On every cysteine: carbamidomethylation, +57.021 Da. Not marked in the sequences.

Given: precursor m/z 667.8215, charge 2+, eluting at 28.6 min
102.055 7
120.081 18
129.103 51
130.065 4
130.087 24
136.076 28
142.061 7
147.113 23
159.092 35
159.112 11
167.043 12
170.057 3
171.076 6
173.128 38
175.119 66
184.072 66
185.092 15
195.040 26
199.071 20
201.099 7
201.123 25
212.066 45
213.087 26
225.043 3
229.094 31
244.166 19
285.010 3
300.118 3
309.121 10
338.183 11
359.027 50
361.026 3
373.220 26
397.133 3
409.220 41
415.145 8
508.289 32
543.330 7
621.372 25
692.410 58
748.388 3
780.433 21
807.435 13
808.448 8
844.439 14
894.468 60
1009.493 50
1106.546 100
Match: NNPDSDALVAYR
Est. probability: 99%
Alternative assignments: nothing close
Mods: none; Error: +1.7 ppm; Backbone bonds with an ion: 10 of 11; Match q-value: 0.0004; Source protein: Alanine--tRNA ligase (LMXM_22_1540, E9AVY6); Location: 285-296; Taxon: Leishmania mexicana; Observed mass: 1333.628 Da
Fragment annotation:
102.055 7 n/a
120.081 18 n/a
129.103 51 n/a
130.065 4 n/a
130.087 24 n/a
136.076 28 imm(Y)
142.061 7 n/a
147.113 23 n/a
159.092 35 n/a
159.112 11 n/a
167.043 12 n/a
170.057 3 n/a
171.076 6 n/a
173.128 38 n/a
175.119 66 y1
184.072 66 n/a
185.092 15 PD-CO internal
195.040 26 n/a
199.071 20 n/a
201.099 7 a2
201.123 25 n/a
212.066 45 b2-NH3
213.087 26 PD internal
225.043 3 n/a
229.094 31 b2
244.166 19 n/a
285.010 3 n/a
300.118 3 PDS internal
309.121 10 b3-NH3
338.183 11 y2
359.027 50 n/a
361.026 3 n/a
373.220 26 n/a
397.133 3 n/a
409.220 41 y3
415.145 8 PDSD internal
508.289 32 y4
543.330 7 n/a
621.372 25 y5
692.410 58 y6
748.388 3 n/a
780.433 21 n/a
807.435 13 y7
808.448 8 n/a
844.439 14 n/a
894.468 60 y8
1009.493 50 y9
1106.546 100 y10

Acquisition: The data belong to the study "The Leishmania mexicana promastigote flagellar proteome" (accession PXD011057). The sample material stems from Leishmania mexicana MHOM/GT/2001/U1103. Calcium shock and shearing, sucrose gradient centrifugation, 1% octylglucoside soluble/insoluble split; SDS-PAGE lanes cut into eight gel slices, TCEP/iodoacetamide, PNGase F deglycosylation, trypsin digestion, C18 desalting; Ultimate 3000 RSLCnano coupled to Q Exactive Orbitrap. Experimental condition: run type: fraction series; time: promastigote stage; material: deflagellated cell bodies; extract: detergent-soluble (1% octylglucoside supernatant); fraction: gel slice 3. Digestion was done with trypsin. Mass spectrometer: Q Exactive.